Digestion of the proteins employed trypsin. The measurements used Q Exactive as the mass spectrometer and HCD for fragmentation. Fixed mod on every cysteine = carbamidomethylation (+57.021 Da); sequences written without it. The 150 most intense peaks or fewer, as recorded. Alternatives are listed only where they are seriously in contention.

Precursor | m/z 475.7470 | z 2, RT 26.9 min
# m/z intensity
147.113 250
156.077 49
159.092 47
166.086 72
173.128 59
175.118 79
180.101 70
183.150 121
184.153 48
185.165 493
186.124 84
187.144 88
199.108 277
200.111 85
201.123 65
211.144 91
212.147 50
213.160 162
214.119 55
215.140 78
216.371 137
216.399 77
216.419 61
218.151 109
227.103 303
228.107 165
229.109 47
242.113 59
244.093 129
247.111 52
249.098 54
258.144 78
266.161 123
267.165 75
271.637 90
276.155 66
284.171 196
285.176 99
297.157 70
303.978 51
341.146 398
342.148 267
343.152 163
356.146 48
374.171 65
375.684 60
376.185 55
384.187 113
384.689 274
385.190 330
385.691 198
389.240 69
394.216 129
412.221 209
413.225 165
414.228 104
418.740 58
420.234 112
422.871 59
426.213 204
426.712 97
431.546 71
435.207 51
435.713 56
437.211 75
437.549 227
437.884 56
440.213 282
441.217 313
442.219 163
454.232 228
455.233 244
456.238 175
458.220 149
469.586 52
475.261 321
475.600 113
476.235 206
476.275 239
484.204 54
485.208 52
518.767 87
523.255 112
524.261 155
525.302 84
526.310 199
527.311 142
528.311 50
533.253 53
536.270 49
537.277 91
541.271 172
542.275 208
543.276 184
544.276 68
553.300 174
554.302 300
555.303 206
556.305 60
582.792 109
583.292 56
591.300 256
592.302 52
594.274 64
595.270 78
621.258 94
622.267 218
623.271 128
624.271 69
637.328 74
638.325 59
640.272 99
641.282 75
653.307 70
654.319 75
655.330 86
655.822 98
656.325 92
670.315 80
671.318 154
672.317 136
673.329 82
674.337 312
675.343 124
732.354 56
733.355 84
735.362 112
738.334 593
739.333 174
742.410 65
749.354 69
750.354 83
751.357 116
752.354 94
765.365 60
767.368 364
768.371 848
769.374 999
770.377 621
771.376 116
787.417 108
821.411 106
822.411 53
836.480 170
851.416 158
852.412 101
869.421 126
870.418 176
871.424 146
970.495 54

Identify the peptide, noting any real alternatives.
VLM[+15.9949]SDIEK
P(correct): 99%
Lower-ranked matches: none found

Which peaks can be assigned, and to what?
mz,ion
147.113,y1 +K
276.155,y2 +E
389.240,y3 +I
591.300,y5 +SD
738.334,y6 +M[+15.9949]
851.416,y7 +L
426.213,y7++
213.160,b2 +VL
258.144,y2-H2O
674.337,y6-CH4SO
787.417,y7-CH4SO
394.216,y7-CH4SO++
185.165,a2
426.712,y7++ 13C
592.302,y5 13C
675.343,y6-CH4SO 13C
739.333,y6 13C
852.412,y7 13C

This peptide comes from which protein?
Malic enzyme (ME1, B8Y898), residues 89 to 96.

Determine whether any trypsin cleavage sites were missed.
It has none.

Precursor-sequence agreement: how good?
The m/z calculates to 475.7468, so the error is +0.4 ppm.